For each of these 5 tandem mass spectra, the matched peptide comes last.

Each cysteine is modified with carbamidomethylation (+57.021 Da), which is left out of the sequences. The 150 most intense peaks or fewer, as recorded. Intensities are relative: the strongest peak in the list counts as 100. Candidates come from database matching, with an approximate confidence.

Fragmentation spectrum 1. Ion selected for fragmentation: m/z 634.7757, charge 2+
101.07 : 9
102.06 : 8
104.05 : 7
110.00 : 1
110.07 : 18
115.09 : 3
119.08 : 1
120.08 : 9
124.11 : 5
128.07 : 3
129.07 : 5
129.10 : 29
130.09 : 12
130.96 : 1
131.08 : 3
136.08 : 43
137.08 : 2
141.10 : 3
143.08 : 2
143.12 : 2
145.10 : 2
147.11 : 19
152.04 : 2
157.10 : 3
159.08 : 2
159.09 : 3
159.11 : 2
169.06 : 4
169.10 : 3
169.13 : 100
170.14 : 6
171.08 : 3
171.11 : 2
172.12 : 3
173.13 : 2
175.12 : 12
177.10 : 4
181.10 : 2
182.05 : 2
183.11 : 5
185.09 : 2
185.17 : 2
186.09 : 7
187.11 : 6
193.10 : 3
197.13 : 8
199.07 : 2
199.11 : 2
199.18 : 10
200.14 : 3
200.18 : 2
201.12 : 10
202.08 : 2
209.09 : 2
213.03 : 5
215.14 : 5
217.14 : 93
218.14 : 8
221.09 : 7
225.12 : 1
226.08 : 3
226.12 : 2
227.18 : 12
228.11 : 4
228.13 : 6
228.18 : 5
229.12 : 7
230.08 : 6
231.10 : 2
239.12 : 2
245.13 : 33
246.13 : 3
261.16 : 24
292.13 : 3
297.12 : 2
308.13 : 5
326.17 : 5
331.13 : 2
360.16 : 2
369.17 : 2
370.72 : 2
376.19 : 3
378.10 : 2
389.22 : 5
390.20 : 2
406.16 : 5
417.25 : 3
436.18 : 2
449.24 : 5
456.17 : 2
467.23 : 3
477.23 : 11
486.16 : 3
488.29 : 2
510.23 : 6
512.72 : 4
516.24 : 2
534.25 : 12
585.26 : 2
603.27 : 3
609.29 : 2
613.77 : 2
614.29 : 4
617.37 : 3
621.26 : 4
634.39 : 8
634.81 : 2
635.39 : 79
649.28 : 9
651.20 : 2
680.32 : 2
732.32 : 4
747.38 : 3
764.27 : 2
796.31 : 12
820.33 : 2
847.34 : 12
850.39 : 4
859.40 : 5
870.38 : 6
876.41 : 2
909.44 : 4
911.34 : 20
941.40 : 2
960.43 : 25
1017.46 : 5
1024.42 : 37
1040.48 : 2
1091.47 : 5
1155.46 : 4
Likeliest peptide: LMLDM(ox)DGTDNK [near certain, 99%]
PTMs: oxidation on M5; Formula: C50H85N13O21S2; Error: -4.4 ppm; Backbone bonds with an ion: 10 of 10; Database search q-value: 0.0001; Protein: phosphopyruvate hydratase (eno1a, Q6IQP5)
Peak annotations: y1 (147.11), y2 (261.16), y3 (376.19), y4 (477.23), y5 (534.25), y6 (649.28), y7 (796.31), y8 (911.34), y8++ (456.17), y9 (1024.42), y9++ (512.72), y10 (1155.46), b2 (245.13), y1-H2O (129.10), y1-NH3 (130.09), y5-H2O (516.24), y7-CH4SO (732.32), y8-CH4SO (847.34), y9-CH4SO (960.43), a2 (217.14), internal MLD (360.16), Imm-M (104.05), a2 M+1 (218.14), b2 M+1 (246.13)

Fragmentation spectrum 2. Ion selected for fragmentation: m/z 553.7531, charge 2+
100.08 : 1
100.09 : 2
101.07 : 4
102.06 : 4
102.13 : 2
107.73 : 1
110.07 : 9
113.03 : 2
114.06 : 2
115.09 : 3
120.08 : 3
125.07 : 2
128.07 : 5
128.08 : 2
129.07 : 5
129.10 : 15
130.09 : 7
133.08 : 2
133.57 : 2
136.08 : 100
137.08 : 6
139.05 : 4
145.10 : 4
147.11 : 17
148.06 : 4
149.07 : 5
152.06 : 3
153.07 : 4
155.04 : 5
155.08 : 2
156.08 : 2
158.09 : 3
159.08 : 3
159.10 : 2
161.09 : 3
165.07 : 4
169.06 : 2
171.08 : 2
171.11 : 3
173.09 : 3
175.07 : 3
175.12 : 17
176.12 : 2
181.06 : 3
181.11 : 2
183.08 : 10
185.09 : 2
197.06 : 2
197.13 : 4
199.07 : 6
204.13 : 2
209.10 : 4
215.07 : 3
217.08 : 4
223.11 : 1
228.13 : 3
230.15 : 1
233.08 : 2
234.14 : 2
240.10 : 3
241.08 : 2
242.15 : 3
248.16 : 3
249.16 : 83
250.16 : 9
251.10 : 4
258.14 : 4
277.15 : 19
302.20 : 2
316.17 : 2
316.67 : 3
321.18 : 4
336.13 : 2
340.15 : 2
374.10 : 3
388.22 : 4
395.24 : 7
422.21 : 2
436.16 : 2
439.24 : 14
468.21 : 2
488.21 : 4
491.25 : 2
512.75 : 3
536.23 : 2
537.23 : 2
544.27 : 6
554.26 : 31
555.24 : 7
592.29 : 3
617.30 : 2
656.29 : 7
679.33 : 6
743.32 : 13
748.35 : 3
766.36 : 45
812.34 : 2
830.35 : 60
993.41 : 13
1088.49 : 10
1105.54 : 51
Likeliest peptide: LYSSTSM(ox)SSK [near certain, 99%]
PTMs: oxidation on M7; Formula: C45H75N11O19S; Error: -4.1 ppm; Backbone bonds with an ion: 8 of 9; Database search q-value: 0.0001; Protein: Internexin neuronal intermediate filament protein, alpha b (inab, F1Q8F1)
Peak annotations: y1 (147.11), y2 (234.14), y3 (321.18), y4 (468.21), y6 (656.29), y7 (743.32), y8 (830.35), y9 (993.41), b2 (277.15), y1-H2O (129.10), y1-NH3 (130.09), y7-CH4SO (679.33), y8-CH4SO (766.36), y9-H2O++ (488.21), a2 (249.16), internal SS (175.07), Imm-Y (136.08), Imm-Y M+1 (137.08), a2 M+1 (250.16)

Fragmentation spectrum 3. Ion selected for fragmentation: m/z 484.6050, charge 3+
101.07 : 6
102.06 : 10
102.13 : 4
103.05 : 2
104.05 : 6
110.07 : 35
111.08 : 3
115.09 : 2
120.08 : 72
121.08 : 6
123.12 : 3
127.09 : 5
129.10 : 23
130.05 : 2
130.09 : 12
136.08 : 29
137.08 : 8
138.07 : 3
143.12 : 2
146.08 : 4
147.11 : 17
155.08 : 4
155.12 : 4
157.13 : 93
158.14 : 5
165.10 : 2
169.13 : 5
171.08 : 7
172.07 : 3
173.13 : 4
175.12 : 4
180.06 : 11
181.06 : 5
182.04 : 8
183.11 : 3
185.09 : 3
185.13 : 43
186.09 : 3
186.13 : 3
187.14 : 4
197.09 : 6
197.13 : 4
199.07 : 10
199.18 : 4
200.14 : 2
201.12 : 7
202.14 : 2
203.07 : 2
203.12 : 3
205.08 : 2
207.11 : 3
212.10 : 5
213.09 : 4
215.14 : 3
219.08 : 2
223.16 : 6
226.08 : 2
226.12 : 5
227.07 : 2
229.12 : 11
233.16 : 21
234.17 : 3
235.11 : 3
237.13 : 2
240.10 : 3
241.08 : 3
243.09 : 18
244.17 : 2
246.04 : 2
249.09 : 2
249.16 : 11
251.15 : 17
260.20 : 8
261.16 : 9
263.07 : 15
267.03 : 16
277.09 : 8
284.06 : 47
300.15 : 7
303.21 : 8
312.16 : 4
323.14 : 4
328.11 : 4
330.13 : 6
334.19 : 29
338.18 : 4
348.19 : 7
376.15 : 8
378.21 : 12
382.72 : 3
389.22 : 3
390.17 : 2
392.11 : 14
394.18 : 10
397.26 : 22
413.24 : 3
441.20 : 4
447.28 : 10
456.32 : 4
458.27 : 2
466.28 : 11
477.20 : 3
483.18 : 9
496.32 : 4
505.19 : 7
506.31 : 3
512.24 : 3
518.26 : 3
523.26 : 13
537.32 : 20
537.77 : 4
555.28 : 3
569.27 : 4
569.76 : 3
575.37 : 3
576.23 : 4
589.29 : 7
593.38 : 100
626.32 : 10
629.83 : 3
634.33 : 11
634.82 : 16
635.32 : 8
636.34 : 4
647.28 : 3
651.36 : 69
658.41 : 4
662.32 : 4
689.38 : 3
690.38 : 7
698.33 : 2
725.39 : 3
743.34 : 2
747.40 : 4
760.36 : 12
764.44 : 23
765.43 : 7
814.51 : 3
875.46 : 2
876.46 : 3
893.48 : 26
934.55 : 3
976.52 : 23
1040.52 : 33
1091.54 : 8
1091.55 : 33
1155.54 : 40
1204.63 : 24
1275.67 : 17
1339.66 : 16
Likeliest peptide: LFQEANGVPVHLK [near certain, 99%]
PTMs: none; Formula: C67H106N18O18; Error: -0.1 ppm; Backbone bonds with an ion: 10 of 12; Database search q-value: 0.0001; Protein: Cytochrome c oxidase subunit 7A2, mitochondrial (cox7a2b, A0A2R8Q5H6)
Peak annotations: y1 (147.11), y2 (260.20), y3 (397.26), y4 (496.32), y5 (593.38), y9 (934.55), b2 (261.16), b3 (389.22), b4 (518.26), b5 (589.29), b7 (760.36), y1-H2O (129.10), y1-NH3 (130.09), b7-NH3 (743.34), a2 (233.16), internal PVH (334.19), Imm-Q (101.07), Imm-E (102.06), Imm-H (110.07), Imm-F (120.08), Imm-H M+1 (111.08), Imm-F M+1 (121.08), a2 M+1 (234.17)

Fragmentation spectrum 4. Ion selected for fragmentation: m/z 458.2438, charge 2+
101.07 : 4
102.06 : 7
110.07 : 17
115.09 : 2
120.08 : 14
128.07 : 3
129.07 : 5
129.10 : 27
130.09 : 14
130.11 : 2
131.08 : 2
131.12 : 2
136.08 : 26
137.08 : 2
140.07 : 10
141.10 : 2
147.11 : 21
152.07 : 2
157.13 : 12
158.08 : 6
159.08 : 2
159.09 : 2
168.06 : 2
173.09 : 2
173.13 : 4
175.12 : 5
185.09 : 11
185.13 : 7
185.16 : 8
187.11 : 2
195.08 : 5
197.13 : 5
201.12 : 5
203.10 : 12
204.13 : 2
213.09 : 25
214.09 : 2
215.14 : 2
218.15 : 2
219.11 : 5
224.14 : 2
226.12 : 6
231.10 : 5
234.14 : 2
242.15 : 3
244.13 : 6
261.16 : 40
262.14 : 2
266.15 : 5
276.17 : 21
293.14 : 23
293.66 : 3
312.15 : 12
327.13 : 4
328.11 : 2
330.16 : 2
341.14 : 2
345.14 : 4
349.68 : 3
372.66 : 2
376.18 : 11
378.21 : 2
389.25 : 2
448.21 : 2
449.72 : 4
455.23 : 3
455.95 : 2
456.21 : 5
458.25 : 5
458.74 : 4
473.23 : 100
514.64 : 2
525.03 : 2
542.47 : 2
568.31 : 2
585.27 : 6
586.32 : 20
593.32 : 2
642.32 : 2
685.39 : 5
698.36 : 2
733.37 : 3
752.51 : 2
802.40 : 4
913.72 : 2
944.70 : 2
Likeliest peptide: ETVLPDNK [near certain, 99%]
PTMs: none; Formula: C39H66N10O15; Error: +2.3 ppm; Backbone bonds with an ion: 6 of 7; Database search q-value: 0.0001; Protein: TAR DNA-binding protein 43 isoform X1 (tardbpb, A0AC58JQD8)
Peak annotations: y1 (147.11), y2 (261.16), y3 (376.18), y4 (473.23), y5 (586.32), y5++ (293.66), y6 (685.39), b2 (231.10), b3 (330.16), y1-H2O (129.10), y1-NH3 (130.09), y2-NH3 (244.13), y4-H2O (455.23), y4-NH3 (456.21), y5-H2O (568.31), b2-H2O (213.09), b3-H2O (312.15), a1 (102.06), a2 (203.10), internal TV-CO (173.13), internal TV (201.12), internal PDN (327.13), y1-H2O M+1 (130.11), b2-H2O M+1 (214.09)

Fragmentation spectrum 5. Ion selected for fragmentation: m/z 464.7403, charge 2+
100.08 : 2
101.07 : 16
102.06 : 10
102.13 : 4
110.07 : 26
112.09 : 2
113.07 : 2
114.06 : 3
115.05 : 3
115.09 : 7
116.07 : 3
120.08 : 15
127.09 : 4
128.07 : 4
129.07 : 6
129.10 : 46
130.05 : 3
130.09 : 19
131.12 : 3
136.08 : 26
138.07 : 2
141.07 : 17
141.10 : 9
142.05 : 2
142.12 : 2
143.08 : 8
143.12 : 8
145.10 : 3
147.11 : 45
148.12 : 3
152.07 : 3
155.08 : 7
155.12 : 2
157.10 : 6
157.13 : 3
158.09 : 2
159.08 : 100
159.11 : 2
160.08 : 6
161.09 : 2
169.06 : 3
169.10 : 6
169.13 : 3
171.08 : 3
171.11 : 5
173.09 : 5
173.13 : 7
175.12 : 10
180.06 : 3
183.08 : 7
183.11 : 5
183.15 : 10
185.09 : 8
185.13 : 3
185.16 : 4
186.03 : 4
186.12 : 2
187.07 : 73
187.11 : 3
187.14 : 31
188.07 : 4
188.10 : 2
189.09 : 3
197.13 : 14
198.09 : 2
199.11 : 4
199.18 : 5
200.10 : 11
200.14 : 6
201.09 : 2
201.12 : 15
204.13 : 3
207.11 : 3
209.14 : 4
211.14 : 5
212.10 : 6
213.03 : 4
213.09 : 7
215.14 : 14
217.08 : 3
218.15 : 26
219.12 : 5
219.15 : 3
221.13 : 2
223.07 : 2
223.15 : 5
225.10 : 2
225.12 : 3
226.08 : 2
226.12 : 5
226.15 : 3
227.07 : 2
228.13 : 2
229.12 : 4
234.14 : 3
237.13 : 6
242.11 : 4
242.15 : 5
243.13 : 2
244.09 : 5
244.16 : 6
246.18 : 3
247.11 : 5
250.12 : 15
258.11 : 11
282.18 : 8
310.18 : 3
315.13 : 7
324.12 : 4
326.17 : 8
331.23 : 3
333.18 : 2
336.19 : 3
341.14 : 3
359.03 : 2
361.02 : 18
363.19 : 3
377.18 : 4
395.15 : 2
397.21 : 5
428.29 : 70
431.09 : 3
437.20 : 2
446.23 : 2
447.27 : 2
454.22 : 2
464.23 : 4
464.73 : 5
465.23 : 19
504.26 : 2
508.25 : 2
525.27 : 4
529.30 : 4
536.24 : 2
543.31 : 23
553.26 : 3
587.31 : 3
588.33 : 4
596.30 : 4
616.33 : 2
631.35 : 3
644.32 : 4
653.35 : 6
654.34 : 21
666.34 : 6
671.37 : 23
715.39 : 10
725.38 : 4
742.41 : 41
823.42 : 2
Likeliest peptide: DAAQDPLAK [near certain, 99%]
PTMs: none; Formula: C39H65N11O15; Error: -0.1 ppm; Backbone bonds with an ion: 7 of 8; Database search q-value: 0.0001; Protein: Glycylpeptide N-tetradecanoyltransferase (nmt1a, Q4VBR7)
Peak annotations: y1 (147.11), y2 (218.15), y3 (331.23), y4 (428.29), y5 (543.31), y6 (671.37), y6++ (336.19), y7 (742.41), b2 (187.07), b3 (258.11), y1-H2O (129.10), y1-NH3 (130.09), y2-H2O (200.14), y2-NH3 (201.12), y6-NH3 (654.34), y7-NH3 (725.38), y7-NH3++ (363.19), b2-H2O (169.06), a2 (159.08), internal AA-CO (115.09), internal AA (143.08), internal LA-CO (157.13), internal PL-CO (183.15), internal DP-CO (185.09), internal LA (185.13), internal AQ (200.10), internal PL (211.14), internal DP (213.09), internal QD (244.09), internal PLA (282.18), internal AQD (315.13), internal DPL (326.17), internal QDP (341.14), internal DPLA (397.21), Imm-Q (101.07), y1 M+1 (148.12), a2 M+1 (160.08), b2 M+1 (188.07), y2 M+1 (219.15)

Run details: The sample was prepared from Danio rerio. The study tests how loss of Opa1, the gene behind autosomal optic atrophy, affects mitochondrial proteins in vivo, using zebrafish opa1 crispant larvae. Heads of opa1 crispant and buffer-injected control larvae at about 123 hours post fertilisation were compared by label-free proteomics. The peptides result from digestion with trypsin. Acquisition instrument: Q Exactive. Fragment peaks have been charge-reduced to 1+ wherever their charge could be determined.